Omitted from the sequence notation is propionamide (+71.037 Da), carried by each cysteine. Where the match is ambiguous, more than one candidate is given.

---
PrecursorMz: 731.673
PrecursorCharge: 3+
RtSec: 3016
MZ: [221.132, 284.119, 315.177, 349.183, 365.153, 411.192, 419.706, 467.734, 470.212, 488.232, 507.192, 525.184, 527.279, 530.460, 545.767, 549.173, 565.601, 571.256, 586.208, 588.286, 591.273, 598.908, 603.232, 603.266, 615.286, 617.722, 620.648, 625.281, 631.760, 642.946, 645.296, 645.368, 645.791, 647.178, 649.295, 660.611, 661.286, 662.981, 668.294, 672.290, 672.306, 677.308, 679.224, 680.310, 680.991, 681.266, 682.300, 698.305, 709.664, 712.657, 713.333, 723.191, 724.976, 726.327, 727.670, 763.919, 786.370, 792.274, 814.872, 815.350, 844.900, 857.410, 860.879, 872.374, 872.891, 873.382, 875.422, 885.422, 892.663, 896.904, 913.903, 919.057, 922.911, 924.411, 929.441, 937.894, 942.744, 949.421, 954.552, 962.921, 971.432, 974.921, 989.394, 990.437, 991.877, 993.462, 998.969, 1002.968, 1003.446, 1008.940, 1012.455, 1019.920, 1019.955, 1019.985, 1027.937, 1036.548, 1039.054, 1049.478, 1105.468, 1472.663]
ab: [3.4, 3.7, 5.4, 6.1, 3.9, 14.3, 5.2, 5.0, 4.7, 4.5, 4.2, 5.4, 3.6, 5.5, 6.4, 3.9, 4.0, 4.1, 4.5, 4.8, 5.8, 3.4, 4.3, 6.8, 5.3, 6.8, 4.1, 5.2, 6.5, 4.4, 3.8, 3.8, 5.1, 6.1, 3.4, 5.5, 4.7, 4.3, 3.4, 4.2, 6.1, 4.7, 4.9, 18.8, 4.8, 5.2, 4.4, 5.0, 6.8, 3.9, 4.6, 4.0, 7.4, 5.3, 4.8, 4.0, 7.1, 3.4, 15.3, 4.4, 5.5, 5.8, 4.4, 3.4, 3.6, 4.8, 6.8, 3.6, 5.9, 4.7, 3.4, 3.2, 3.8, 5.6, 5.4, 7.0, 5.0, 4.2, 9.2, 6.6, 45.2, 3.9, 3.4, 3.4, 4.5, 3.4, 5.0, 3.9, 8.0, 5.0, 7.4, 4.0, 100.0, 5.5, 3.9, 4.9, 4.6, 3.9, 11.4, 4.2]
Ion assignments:
mz,ion
349.183,b4
571.256,y4-NH3
588.286,y4
680.310,y17(3+)
712.657,y18(3+)
786.370,y12(2+)
814.872,y13(2+)
872.374,y14(2+)
913.903,y15-H2O(2+)
922.911,y15(2+)
962.921,y16-NH3(2+)
971.432,y16(2+)
990.437,y7
1019.955,y17(2+)
1105.468,y8
1472.663,y11
What it could be:
1) GPPPTN[Deamidated]GVMHVDECVEFHR [0.95]
Mods: deamidation on N6; Theoretical neutral mass: 2191.9779 Da; Protein: Cytoplasmic FMR1-interacting protein 2 (CYFIP2, Q96F07); Residues: 1135-1153; Taxon: Homo sapiens; Measured neutral mass: 2191.997 Da; Stretches of unproven order: M9-V11, E13-V15, E16-R19

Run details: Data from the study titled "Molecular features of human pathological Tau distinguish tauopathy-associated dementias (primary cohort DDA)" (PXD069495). This sample is of Homo sapiens origin. Sample conditions: material: cerebral cortex; clinical group: chronic traumatic encephalopathy; extract: sarkosyl-insoluble fraction. The sample was digested using trypsin. Instrument of acquisition: timsTOF Pro.